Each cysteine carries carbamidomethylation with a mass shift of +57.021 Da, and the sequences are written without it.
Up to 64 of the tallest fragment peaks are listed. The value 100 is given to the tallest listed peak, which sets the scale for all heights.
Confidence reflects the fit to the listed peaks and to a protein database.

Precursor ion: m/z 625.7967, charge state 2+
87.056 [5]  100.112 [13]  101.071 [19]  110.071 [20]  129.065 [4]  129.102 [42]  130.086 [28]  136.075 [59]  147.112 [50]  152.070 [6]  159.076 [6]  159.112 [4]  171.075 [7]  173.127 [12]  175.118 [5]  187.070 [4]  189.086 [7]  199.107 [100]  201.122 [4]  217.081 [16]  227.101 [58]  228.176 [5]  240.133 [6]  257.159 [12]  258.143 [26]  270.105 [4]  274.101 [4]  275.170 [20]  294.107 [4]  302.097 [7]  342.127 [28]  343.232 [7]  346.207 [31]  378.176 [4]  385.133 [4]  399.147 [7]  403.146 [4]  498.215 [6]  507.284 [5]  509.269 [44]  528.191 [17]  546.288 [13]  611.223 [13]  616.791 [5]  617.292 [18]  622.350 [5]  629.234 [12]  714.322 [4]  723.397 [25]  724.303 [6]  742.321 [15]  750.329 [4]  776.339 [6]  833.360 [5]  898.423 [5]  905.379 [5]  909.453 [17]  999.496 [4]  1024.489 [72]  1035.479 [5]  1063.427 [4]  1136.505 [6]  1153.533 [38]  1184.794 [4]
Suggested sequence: PEDGETIYAQK
Posterior probability: 0.99
Calculated monoisotopic mass: 1249.5826 Da; From protein: Immunoglobulin heavy variable 1-24 (IGHV1-24, A0A0C4DH33); Taxon: Homo sapiens
Ions assigned: 101.071 -> Q immonium, 129.102 -> y1-H2O+, 130.086 -> y1-NH3+, 136.075 -> Y immonium, 147.112 -> y1+, 159.076 -> int. GE-CO, 187.070 -> int. GE, 199.107 -> a2+, 227.101 -> b2+, 257.159 -> y2-H2O+, 258.143 -> y2-NH3+, 275.170 -> y2+, 302.097 -> int. EDG, 342.127 -> b3+, 346.207 -> y3+, 399.147 -> b4+, 403.146 -> int. DGET, 509.269 -> y4+, 528.191 -> b5+, 611.223 -> b6-H2O+, 616.791 -> precursor-H2O++, 622.350 -> y5+, 629.234 -> b6+, 714.322 -> a7+, 723.397 -> y6+, 724.303 -> b7-H2O+, 742.321 -> b7+, 905.379 -> b8+, 909.453 -> y8+, 1024.489 -> y9+, 1136.505 -> y10-NH3+, 1153.533 -> y10+

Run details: The sample under study is from Homo sapiens. The sample: material: serum antibodies; clinical group: pemphigus; extract: desmoglein affinity column unbound fraction; method: LC-MS/MS, Q Exactive Plus. Note that fragmentation was by HCD.